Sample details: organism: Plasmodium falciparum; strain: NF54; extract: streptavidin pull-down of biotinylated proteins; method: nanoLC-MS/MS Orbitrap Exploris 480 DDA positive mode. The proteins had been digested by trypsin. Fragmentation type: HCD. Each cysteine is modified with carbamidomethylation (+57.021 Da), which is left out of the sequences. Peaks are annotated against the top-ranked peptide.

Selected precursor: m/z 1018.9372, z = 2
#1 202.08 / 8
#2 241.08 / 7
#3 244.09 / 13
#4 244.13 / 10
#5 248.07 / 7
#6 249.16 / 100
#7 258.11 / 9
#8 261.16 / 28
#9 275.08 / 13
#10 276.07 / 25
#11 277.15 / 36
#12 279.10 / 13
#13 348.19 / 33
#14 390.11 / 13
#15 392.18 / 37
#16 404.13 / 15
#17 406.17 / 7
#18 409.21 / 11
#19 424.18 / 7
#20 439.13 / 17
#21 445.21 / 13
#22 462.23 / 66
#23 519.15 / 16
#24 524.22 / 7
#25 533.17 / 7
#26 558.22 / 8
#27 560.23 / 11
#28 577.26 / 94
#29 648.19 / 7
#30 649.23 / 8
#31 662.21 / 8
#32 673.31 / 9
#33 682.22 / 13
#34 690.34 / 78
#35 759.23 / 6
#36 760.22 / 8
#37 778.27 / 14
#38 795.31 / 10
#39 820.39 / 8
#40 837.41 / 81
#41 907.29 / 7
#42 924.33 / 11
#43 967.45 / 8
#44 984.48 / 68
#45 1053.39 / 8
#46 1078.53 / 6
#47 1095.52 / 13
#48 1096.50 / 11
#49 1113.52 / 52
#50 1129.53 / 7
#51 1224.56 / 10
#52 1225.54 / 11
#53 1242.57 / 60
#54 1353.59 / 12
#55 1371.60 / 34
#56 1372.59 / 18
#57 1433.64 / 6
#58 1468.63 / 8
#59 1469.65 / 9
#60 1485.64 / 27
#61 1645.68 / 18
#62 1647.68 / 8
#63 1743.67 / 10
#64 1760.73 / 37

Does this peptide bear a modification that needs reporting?
No, none to report.

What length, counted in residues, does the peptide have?
It contains 16 residues.

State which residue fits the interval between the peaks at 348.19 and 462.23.
They sit 114.04 apart, and that matches asparagine (N) (residue mass 114.04).

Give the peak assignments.
- y2 +NK, 261.16
- y3 +S, 348.19
- y4 +N, 462.23
- y5 +D, 577.26
- y6 +L, 690.34
- y7 +F, 837.41
- y8 +F, 984.48
- y9 +E, 1113.52
- y10 +E, 1242.57
- y11 +E, 1371.60
- y12 +N, 1485.64
- y13 +C, 1645.68
- y14 +D, 1760.73
- b2 +IY, 277.15
- b3 +D, 392.18
- b6 +CNE, 795.31
- b7 +E, 924.33
- b8 +E, 1053.39
- y2-NH3, 244.13
- y4-NH3, 445.21
- y5-NH3, 560.23
- y6-NH3, 673.31
- y7-NH3, 820.39
- y8-NH3, 967.45
- y9-H2O, 1095.52
- y9-NH3, 1096.50
- y10-H2O, 1224.56
- y10-NH3, 1225.54
- y11-H2O, 1353.59
- y12-NH3, 1468.63
- y14-NH3, 1743.67
- b5-NH3, 649.23
- b6-NH3, 778.27
- a2, 249.16
- int(NS), 202.08
- int(NE), 244.09
- int(DC-CO), 248.07
- int(CN), 275.08
- int(DC), 276.07
- int(YD), 279.10
- int(DCN), 390.11
- int(CNE), 404.13
- int(EFF), 424.18
- int(YDC), 439.13
- int(DCNE), 519.15
- int(CNEE), 533.17

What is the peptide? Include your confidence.
1. IYDCNEEEFFLDNSNK, firm, 99%

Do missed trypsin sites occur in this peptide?
None.